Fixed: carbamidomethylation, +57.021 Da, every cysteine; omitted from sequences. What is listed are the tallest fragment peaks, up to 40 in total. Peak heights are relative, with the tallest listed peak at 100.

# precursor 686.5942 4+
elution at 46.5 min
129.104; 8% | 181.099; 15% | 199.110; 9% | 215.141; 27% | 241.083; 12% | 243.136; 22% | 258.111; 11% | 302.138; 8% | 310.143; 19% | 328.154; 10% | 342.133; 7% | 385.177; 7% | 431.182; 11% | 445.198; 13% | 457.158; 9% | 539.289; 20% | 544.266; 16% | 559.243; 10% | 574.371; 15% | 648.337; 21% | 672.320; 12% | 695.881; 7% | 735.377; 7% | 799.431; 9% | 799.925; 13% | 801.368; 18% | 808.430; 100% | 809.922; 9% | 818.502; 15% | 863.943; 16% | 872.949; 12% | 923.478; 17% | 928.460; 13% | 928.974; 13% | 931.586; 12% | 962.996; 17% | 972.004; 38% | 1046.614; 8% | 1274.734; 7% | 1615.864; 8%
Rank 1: IESDVQEPTEPEDDLDIMLGNKKK
Est. probability: 0.99
PTMs: none; Molecular formula: C116H191N29O45S; Monoisotopic mass: 2742.3270 Da; Matched intensity: 87%; Source protein: Eukaryotic translation initiation factor 2 subunit 2 (EIF2S2, P20042); Residues: 103-126; Taxon: Homo sapiens; Neutral mass: 2742.348 Da; Residues whose order the peaks leave open: I1-E2, S3-D4, P11-D13, D14-L15, M18-L19, G20-K24
Ion assignments: y(5) (574.371), y(7) (818.502), y(8) (931.586), y(9) (1046.614), y(11) (1274.734), y(14) (1615.864), y(14)++ (808.430), y(14)+++ (539.289), y(15)++ (872.949), y(16)++ (923.478), y(17)++ (972.004), y(17)+++ (648.337), b(2) (243.136), b(4) (445.198), b(5) (544.266), b(6) (672.320), b(7) (801.368), y(1)-H2O (129.104), y(14)-H2O++ (799.431), y(14)-NH3++ (799.925), y(15)-H2O++ (863.943), y(17)-H2O++ (962.996), a(2) (215.141), int PT-H2O (181.099), int PT (199.110), int QE (258.111), int SDV (302.138), int EPT-H2O (310.143), int EPT (328.154), int PED (342.133), int ESDV (431.182), int PEDD (457.158)

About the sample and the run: The sample was sourced from Homo sapiens. Digestion enzyme: trypsin. The experiment used HCD for fragmentation.